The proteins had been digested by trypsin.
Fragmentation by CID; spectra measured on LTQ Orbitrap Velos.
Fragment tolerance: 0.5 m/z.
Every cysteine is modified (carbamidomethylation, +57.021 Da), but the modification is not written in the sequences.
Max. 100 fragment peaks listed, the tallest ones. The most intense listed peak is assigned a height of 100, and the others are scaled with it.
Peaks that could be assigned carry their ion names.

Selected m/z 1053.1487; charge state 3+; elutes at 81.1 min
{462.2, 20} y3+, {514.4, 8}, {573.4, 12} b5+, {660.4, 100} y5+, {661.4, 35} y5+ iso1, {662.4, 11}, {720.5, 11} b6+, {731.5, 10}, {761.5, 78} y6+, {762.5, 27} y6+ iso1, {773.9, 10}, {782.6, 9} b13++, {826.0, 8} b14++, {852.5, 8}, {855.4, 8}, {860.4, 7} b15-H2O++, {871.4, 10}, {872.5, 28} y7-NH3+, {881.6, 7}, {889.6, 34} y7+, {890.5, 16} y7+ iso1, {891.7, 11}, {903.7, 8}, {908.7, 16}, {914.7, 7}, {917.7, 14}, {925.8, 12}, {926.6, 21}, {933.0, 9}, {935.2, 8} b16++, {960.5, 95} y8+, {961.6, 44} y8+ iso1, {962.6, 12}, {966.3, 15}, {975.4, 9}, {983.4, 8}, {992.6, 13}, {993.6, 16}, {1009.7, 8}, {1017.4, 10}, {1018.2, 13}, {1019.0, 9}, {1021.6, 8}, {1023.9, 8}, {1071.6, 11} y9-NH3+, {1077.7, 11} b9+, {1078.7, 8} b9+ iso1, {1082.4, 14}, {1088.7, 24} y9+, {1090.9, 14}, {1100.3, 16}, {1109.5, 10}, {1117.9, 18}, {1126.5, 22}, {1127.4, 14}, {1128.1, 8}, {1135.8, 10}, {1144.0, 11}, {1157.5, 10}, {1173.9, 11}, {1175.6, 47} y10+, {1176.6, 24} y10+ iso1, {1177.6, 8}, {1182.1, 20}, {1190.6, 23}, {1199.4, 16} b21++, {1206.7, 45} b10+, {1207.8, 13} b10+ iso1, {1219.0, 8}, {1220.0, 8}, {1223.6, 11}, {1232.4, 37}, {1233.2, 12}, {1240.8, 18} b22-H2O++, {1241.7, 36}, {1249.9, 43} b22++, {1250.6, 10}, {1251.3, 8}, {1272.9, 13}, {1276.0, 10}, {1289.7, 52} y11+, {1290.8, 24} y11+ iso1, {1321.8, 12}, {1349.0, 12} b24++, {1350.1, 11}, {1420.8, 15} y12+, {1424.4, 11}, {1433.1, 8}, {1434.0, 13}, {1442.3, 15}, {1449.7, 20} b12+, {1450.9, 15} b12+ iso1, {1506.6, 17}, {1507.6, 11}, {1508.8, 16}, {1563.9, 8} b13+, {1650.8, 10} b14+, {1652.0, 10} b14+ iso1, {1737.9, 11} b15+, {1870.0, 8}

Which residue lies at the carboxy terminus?
K (lysine).

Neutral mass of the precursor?
Applying (m/z − 1.00728) × 3 yields 3156.424 Da.

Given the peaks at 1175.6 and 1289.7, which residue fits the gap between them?
Subtraction gives 114.1, which matches the residue mass of asparagine (N) (114.0).

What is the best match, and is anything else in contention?
KPTVFFGNWENENSSMNSQAQTPTWEK
Match confidence: very strong

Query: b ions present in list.
b5, b6, b9, b10, b12, b13, b14, b15, b16, b21, b22 and b24.

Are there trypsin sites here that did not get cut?
No missed sites.

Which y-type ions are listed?
y3, y5, y6, y7, y8, y9, y10, y11 and y12.

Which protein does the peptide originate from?
Uncharacterized protein (mhp493, Q600G2, Mesomycoplasma hyopneumoniae), residues 1680 to 1706.